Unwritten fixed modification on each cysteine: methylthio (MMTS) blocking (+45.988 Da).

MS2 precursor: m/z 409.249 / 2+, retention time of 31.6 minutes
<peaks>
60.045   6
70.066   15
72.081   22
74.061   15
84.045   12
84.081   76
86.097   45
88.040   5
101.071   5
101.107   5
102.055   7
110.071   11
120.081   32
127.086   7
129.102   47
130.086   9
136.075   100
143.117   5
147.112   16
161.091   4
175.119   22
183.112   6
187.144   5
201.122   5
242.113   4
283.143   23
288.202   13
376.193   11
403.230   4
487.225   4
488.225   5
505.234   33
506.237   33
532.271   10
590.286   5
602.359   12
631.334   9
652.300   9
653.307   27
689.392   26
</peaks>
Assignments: y1 +R at 175.119, y5 at 602.359, y6 +S at 689.392, a1 at 101.107, Imm-S at 60.045, Imm-K-NH3 at 84.081, Imm-L/I at 86.097
ID: KSSLLNR
Estimated confidence: highly likely, 95%
Modified residues: none
Chemical formula: C34H64N12O11
Explained intensity: 27%
Backbone bonds with an ion: 3 of 6
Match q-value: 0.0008
Protein match: GDP-Man:Man(3)GlcNAc(2)-PP-Dol alpha-1,2-mannosyltransferase (ALG11, P53954)
Location: 55-61
Organism: Saccharomyces cerevisiae
Measured neutral mass: 816.483 Da
Stretches of unproven order: S3-N6

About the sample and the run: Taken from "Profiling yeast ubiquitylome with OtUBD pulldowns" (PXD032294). The biological material was derived from Saccharomyces cerevisiae. The protease used was trypsin. Data acquired on Q Exactive.